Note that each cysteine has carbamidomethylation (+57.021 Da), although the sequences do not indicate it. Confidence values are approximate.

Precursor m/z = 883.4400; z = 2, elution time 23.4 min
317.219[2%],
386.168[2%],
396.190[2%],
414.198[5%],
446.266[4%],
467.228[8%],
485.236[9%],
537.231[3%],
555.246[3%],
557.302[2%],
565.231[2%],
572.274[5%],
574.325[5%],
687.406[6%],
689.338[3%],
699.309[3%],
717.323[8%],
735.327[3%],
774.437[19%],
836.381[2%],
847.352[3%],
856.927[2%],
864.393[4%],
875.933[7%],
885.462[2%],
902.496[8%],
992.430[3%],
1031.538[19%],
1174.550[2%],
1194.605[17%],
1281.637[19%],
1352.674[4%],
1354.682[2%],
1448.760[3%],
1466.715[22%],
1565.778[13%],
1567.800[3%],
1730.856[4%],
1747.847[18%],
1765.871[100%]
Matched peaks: 317.219 y3 +GIK, 446.266 y4 +E, 574.325 y5 +Q, 687.406 y6 +L, 774.437 y7 +S, 902.496 y8 +Q, 1031.538 y9 +E, 1194.605 y10 +Y, 1281.637 y11 +S, 1352.674 y12 +A, 1466.715 y13 +N, 1565.778 y14 +V, 414.198 b4, 485.236 b5 +A, 572.274 b6 +S, 735.327 b7 +Y, 992.430 b9 +EQ, 885.462 y8-NH3, 396.190 b4-H2O, 467.228 b5-H2O, 555.246 b6-NH3, 717.323 b7-H2O, 847.352 b8-NH3, 1174.550 b11-H2O, 1765.871 prec
Interpretation: EAVNASYEQSLQEGIK
Reliability: near certain
PTMs: none; Molecular formula: C75H120N20O29; Share of listed intensity explained: 83%; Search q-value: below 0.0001; Stretches of unproven order: E1-A2, G14-K16

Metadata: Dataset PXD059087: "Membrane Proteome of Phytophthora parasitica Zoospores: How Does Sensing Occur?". The sample was taken from Phytophthora nicotianae. Conditions of this sample: material: zoospore flagella membrane fraction; time: zoospore stage; medium: V8 liquid medium, then 2% water agar for 7 days, zoospores released in water; extract: membrane-enriched (Mem-PER), SDS-PAGE gel band in-gel tryptic digest. Digestion protease: trypsin. Measured on timsTOF Pro.